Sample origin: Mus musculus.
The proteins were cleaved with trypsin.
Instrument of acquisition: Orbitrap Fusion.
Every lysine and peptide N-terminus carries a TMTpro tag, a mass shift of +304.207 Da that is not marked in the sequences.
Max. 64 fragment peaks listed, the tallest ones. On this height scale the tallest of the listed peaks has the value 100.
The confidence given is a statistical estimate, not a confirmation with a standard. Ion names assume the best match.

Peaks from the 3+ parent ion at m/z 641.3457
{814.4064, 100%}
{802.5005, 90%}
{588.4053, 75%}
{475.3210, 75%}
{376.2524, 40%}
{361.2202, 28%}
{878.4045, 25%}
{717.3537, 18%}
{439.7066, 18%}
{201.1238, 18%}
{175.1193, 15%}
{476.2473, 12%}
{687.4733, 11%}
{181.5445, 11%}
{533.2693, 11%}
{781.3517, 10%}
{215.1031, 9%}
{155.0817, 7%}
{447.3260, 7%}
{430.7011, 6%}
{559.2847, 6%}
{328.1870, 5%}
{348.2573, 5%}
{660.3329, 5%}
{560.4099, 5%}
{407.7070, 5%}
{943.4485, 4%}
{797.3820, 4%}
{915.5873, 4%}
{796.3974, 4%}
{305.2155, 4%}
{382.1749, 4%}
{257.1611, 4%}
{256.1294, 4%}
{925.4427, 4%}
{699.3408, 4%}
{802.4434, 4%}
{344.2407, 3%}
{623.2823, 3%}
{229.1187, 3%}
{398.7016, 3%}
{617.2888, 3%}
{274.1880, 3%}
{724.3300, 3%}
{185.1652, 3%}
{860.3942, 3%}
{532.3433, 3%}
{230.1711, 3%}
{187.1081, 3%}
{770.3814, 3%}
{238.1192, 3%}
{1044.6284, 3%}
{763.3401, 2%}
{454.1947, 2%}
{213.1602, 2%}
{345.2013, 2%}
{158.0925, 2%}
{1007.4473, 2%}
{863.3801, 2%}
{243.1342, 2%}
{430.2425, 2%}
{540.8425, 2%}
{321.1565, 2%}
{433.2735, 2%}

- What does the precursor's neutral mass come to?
  The m/z less the proton mass (1.00728), all multiplied by 3, is 1921.015 Da.

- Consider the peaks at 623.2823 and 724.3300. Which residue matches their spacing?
  That is a gap of 101.0477, so it matches threonine (T) (residue mass 101.0477).

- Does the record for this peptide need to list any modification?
  Yes. Mods: oxidation on M11.

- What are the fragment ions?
  y1 (175.1193), y2 (274.1880), y3 (361.2202), y4 (476.2473), y5 (623.2823), y6 (724.3300), y7 (781.3517), y8 (878.4045), y8++ (439.7066), y9 (1007.4473), b1 (376.2524), b2 (475.3210), b3 (588.4053), b4 (687.4733), b5 (802.5005), b6 (915.5873), b7 (1044.6284), y1-NH3 (158.0925), y2-NH3 (257.1611), y5-CH4SO (559.2847), y6-CH4SO (660.3329), y7-CH4SO (717.3537), y7-H2O (763.3401), y7-H2O++ (382.1749), y8-CH4SO (814.4064), y8-H2O (860.3942), y8-CH4SO++ (407.7070), y8-H2O++ (430.7011), y9-CH4SO (943.4485), a1 (348.2573), a2 (447.3260), a3 (560.4099), int. PG (155.0817), int. VL-CO (185.1652), int. SV (187.1081), int. DL-CO (201.1238), int. VL (213.1602), int. VD (215.1031), int. DL (229.1187), int. PGT-H2O (238.1192), int. LE (243.1342), int. PGT (256.1294), int. LVD (328.1870), tag ion (305.2155)

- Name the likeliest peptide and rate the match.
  {"AVLVDLEPGTM(ox)DSVR": 0.99}